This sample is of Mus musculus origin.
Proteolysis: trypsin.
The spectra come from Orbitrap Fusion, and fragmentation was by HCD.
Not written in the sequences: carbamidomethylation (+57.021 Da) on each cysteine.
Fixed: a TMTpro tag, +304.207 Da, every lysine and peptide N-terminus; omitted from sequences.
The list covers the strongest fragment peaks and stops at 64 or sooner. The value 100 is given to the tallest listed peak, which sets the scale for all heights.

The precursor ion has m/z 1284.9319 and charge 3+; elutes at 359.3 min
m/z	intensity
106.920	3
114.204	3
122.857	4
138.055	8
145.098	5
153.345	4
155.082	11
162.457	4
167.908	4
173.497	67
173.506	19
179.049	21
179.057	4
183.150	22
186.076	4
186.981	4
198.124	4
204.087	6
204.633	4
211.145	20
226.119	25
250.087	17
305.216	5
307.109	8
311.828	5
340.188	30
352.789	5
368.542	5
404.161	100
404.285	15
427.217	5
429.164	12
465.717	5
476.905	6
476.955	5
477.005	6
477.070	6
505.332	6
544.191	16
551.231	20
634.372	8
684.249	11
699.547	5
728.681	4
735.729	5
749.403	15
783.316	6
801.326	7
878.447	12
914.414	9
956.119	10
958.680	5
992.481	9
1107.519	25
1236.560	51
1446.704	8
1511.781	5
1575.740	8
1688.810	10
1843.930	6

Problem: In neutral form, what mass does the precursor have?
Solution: Applying (m/z − 1.00728) × 3 yields 3851.774 Da.

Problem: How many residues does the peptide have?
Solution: Length: 33 residues.

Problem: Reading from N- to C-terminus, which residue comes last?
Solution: Cysteine (C).

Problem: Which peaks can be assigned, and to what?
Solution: y4 404.161; b8 1236.560; int(EPI) 340.188; int(PGA) 226.119; b7 1107.519; int(PI-CO) 183.150; y1 179.049; y5 551.231; int(PI) 211.145; y2 250.087; int(PSEDD) 544.191; b4 749.403; b1 404.285; b5 878.447; int(PSED) 429.164; int(PG) 155.082; b6 992.481; b3 634.372; b11 1575.740; b10 1446.704; y3 307.109; b2 505.332; int(EIPS) 427.217; cleaved tag 305.216

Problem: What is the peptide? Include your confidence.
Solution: VTEDENDEPIEIPSEDDGTVLLSTVTAQFPGAC - very likely, 90%

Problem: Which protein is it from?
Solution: TAR DNA-binding protein 43 (Tardbp, Q921F2), residues 7 to 39.

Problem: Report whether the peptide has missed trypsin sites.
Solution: Missed cleavages: none.

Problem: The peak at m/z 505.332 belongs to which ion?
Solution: The signal at m/z 505.332 is annotated b2: the first 2 residues (VT), charge 1+.